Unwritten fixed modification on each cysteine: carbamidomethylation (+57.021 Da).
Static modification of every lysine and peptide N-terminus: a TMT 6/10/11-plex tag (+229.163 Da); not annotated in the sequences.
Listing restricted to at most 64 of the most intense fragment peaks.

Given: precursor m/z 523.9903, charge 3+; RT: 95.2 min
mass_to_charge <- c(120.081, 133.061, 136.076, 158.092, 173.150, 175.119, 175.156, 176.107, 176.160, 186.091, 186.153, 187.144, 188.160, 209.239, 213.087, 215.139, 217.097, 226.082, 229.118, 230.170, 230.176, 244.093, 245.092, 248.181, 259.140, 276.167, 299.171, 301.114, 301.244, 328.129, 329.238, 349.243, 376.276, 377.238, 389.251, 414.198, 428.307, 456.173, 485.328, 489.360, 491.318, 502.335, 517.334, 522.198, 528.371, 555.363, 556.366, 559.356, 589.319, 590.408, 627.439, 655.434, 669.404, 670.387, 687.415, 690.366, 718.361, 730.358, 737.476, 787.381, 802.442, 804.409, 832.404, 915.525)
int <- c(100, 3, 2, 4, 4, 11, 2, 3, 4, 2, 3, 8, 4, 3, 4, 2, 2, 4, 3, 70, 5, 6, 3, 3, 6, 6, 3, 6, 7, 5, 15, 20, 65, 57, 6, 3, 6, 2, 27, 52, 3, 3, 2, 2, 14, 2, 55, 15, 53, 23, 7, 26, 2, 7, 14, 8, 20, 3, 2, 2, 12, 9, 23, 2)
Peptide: VVGAVIDQGLITR (0.99)
Modifications: only the fixed ones | Monoisotopic mass: 1568.9453 Da | Neutral mass: 1568.949 Da
Explained peaks: y1 175.119, y2 276.167, y3 389.251, y4 502.335, y5 559.356, y6 687.415, y7 802.442, y8 915.525, b1 329.238, b2 428.307, b3 485.328, b4 556.366, b5 655.434, y1-NH3 158.092, y2-NH3 259.140, y6-H2O 669.404, y6-NH3 670.387, a1 301.244, a4 528.371, a5 627.439, QGL internal 299.171, DQG internal 301.114, IDQG internal 414.198, tag ion 230.170
Another precursor seems to contribute: FPDENFTLK, 3+, precursor 523.63. Ions: y1 376.276, y2 489.360, b3 589.319, y3 590.408, b4 718.361, y4 737.476, b5 832.404

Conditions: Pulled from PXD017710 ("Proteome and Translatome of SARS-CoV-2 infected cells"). The sample material stems from Homo sapiens. Protein cleavage by trypsin. The instrument in this experiment was Q Exactive HF; ions were fragmented by HCD.